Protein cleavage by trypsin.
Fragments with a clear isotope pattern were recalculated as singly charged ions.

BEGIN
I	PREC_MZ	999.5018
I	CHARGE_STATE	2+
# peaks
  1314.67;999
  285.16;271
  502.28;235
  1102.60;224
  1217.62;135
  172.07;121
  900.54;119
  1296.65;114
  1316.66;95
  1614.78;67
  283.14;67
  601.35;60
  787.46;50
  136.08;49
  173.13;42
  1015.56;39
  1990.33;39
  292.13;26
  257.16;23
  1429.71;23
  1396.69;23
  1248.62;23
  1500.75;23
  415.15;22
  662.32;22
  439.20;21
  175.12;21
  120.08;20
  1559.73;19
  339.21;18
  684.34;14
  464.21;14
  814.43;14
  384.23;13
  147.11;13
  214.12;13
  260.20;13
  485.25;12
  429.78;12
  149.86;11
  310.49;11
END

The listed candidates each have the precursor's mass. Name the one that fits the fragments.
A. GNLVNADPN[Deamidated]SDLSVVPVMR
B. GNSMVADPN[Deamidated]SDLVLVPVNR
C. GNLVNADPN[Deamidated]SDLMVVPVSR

A, sequence GNLVNADPN[Deamidated]SDLSVVPVMR. For the b and y ions, the match counts are 16 for A, 2 for B and 14 for C.

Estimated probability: 99%
Identified fragments:
  172.07 b2
  175.12 y1
  214.12 internal-VN
  257.16 a3
  285.16 b3
  384.23 b4
  415.15 internal-DPN[Deamidated]S
  485.25 y4-NH3
  502.28 y4
  601.35 y5
  684.34 b7
  787.46 y7
  900.54 y8
  1015.56 y9
  1102.60 y10
  1217.62 y11
  1296.65 y12-H2O
  1314.67 y12
  1429.71 y13
  1500.75 y14
  1614.78 y15